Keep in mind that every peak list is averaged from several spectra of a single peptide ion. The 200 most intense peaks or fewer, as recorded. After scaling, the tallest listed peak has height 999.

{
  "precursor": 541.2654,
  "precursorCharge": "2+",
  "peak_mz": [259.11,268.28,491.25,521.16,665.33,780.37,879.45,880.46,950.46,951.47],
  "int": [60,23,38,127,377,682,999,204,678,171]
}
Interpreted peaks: 665.33: y5, 780.37: y6, 879.45: y7, 950.46: y8, 880.46: y7 13C, 951.47: y8 13C
Top candidate: MAVDFEEIK
Assignment confidence: 99%
Molecular formula: C48H76N10O16S; Bonds covered: 4 of 8; Order not shown by the fragments: F5-K9

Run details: The sample comes from Escherichia coli. Method used for fragmentation: HCD. Fragment tolerance: 0.5 m/z.